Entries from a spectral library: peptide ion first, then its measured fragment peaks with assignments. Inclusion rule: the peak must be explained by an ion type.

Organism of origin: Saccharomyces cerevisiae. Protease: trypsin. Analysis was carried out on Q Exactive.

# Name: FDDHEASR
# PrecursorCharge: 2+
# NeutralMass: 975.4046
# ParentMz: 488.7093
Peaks
Peak: 110.071 / 232 = immonium H
Peak: 112.087 / 48 = immonium R-NH3
Peak: 120.081 / 588 = immonium F
Peak: 158.092 / 65 = y(1)-NH3
Peak: 175.119 / 999 = y(1)
Peak: 235.107 / 47 = a(2)
Peak: 262.150 / 45 = y(2)
Peak: 263.103 / 52 = b(2)
Peak: 300.148 / 265 = y(5)++
Peak: 333.187 / 273 = y(3)
Peak: 357.661 / 226 = y(6)++
Peak: 415.175 / 195 = y(7)++
Peak: 462.230 / 426 = y(4)
Peak: 479.704 / 65 = precursor-H2O++
Peak: 599.289 / 260 = y(5)
Peak: 714.314 / 170 = y(6)
Peak: 829.340 / 73 = y(7)
Probability correct: 0.99

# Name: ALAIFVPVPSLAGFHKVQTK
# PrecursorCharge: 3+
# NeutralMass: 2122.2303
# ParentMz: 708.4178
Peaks
Peak: 147.112 / 56 = y(1)
Peak: 157.096 / 56 = int. PS-CO
Peak: 157.133 / 543 = a(2)
Peak: 167.081 / 58 = int. PS-H2O
Peak: 169.133 / 419 = int. VP-CO
Peak: 173.128 / 104 = int. SL-CO
Peak: 185.092 / 92 = int. PS
Peak: 185.128 / 761 = b(2)
Peak: 197.128 / 264 = int. VP
Peak: 201.122 / 71 = int. SL
Peak: 219.148 / 169 = int. FV-CO
Peak: 233.164 / 94 = int. IF-CO
Peak: 247.143 / 136 = int. FV
Peak: 248.159 / 64 = y(2)
Peak: 256.164 / 770 = b(3)
Peak: 261.159 / 166 = int. IF
Peak: 280.164 / 105 = int. PSL-H2O
Peak: 298.175 / 163 = int. PSL
Peak: 332.196 / 305 = int. AIF
Peak: 341.253 / 126 = a(4)
Peak: 344.195 / 89 = int. FVP
Peak: 358.209 / 85 = y(3)-H2O
Peak: 369.211 / 29 = int. PSLA
Peak: 369.248 / 128 = b(4)
Peak: 376.217 / 23 = y(3)
Peak: 431.264 / 70 = int. AIFV
Peak: 457.275 / 21 = y(4)-H2O
Peak: 475.285 / 189 = y(4)
Peak: 488.319 / 31 = a(5)
Peak: 494.296 / 22 = int. PVPSL
Peak: 516.317 / 79 = b(5)
Peak: 565.328 / 34 = int. PVPSLA
Peak: 603.383 / 60 = y(5)
Peak: 647.866 / 79 = y(12)-H2O++
Peak: 656.869 / 999 = y(12)++
Peak: 706.404 / 31 = y(13)++
Peak: 740.437 / 101 = y(6)
Peak: 754.928 / 348 = y(14)++
Peak: 804.462 / 93 = y(15)++
Peak: 877.996 / 22 = y(16)++
Peak: 944.527 / 175 = y(8)
Peak: 1015.563 / 216 = y(9)
Peak: 1128.655 / 32 = y(10)
Peak: 1215.673 / 88 = y(11)
Peak: 1294.728 / 24 = y(12)-H2O
Peak: 1295.721 / 32 = y(12)-H2O isotope
Peak: 1312.733 / 705 = y(12)
Peak: 1411.790 / 56 = y(13)
Peak: 1508.849 / 224 = y(14)
Probability correct: 0.99

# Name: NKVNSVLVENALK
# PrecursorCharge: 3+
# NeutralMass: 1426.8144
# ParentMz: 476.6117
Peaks
Peak: 102.055 / 129 = immonium E
Peak: 129.102 / 999 = y(1)-H2O
Peak: 130.086 / 154 = y(1)-NH3
Peak: 147.112 / 171 = y(1)
Peak: 226.118 / 294 = b(2)-NH3
Peak: 260.196 / 120 = y(2)
Peak: 263.140 / 62 = b(5)-H2O++
Peak: 283.140 / 41 = int. VNS-H2O
Peak: 297.119 / 54 = int. ENA-H2O
Peak: 299.172 / 46 = int. NAL
Peak: 301.147 / 39 = int. VNS
Peak: 315.130 / 119 = int. ENA
Peak: 331.235 / 55 = y(3)
Peak: 342.213 / 69 = b(3)
Peak: 343.160 / 49 = int. VEN
Peak: 414.196 / 69 = int. VENA
Peak: 445.275 / 132 = y(4)
Peak: 456.252 / 44 = b(4)
Peak: 525.281 / 243 = b(5)-H2O
Peak: 526.265 / 149 = b(5)-NH3
Peak: 543.287 / 411 = b(5)
Peak: 556.302 / 57 = y(5)-H2O
Peak: 574.318 / 405 = y(5)
Peak: 642.350 / 150 = b(6)
Peak: 673.389 / 395 = y(6)
Peak: 786.469 / 455 = y(7)
Probability correct: 0.99